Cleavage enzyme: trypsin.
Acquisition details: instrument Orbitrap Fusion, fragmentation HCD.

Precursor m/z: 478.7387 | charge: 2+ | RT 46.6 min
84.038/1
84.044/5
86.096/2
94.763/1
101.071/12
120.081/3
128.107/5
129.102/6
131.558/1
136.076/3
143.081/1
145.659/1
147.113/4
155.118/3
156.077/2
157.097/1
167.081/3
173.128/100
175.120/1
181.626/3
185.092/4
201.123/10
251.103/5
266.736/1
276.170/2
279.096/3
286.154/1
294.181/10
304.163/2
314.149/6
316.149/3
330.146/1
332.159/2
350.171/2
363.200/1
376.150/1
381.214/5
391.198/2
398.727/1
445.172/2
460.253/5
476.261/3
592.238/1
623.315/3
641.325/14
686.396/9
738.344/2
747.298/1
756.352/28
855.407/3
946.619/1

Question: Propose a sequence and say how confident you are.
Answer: TVDYPSFK
Confidence: 0.98

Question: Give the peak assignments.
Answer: imm F (120.081); y1-18 (129.102); imm Y (136.076); y1 (147.113); internal PS-28 (157.097); internal PS-18 (167.081); a2 (173.128); internal PS (185.092); b2 (201.123); internal DY-28 (251.103); y2-18 (276.170); internal DY (279.096); y2 (294.181); internal PSF-18 (314.149); b3 (316.149); internal PSF (332.159); y3-18 (363.200); internal DYP (376.150); y3 (381.214); y4-18 (460.253); y5-18 (623.315); y5 (641.325); y6-18 (738.344); y6 (756.352)

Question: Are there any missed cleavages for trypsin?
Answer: None.

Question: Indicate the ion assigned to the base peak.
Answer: m/z 173.128 = a2; the first 2 residues (TV), charge 1+, minus CO.

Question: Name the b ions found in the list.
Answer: b2 and b3.

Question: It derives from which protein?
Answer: GTP-binding nuclear protein Ran-1 (RAN1, P41916), residues 8 to 15 (shared; other genes: 5).